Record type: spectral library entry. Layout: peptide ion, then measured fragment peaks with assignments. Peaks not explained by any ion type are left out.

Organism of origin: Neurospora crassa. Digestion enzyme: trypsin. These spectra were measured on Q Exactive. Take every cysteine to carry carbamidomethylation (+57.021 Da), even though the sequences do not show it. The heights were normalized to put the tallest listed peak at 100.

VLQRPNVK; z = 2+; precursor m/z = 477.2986
101.072,19.5 (immonium Q)
112.087,15.1 (immonium R-NH3)
129.103,100.0 (y1-H2O+)
130.087,58.7 (y1-NH3+)
147.113,59.5 (y1+)
185.165,96.4 (a2+)
213.160,17.0 (b2+)
246.182,9.0 (y2+)
311.173,7.7 (internal PNV)
398.252,7.5 (internal LQR)
427.765,23.8 (y7++)
457.278,20.8 (y4+)
496.264,14.1 (internal QRPN)
497.320,9.3 (b4+)
596.354,12.9 (y5-NH3+)
680.426,15.1 (a6+)
708.415,52.2 (b6+)
724.416,20.8 (y6-NH3+)
741.438,75.7 (y6+)
837.496,10.7 (y7-NH3+)
854.523,43.1 (y7+)
Certainty: 99%